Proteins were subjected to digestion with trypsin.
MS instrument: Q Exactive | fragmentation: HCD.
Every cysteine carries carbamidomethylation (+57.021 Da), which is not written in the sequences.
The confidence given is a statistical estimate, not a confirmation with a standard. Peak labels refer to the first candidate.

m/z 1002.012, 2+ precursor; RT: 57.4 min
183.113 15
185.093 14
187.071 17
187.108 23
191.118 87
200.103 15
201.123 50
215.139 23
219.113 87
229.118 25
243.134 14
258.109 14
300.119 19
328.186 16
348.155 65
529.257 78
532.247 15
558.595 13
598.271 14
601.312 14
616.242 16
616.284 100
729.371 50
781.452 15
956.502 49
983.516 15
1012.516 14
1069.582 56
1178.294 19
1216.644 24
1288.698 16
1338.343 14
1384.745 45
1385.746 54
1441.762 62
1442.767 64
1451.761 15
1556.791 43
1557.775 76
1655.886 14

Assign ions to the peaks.
529.257 -> y4, 616.284 -> y5 +S, 729.371 -> y6 +L, 956.502 -> y8 +NI, 1069.582 -> y9 +I, 1216.644 -> y10 +F, 1384.745 -> y12 +PA, 1441.762 -> y13 +G, 1556.791 -> y14 +D, 219.113 -> b2 +AF, 348.155 -> b3 +E, 598.271 -> y5-H2O, 191.118 -> a2, 183.113 -> internal LS-H2O, 185.093 -> internal SP, 201.123 -> internal LS, 229.118 -> internal EV, 1385.746 -> y12 13C, 1442.767 -> y13 13C

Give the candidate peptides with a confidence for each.
1) AFEVDGPAFINILSPCPR, probability 99%

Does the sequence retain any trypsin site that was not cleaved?
Missed sites: 0.

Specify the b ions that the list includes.
b2 and b3.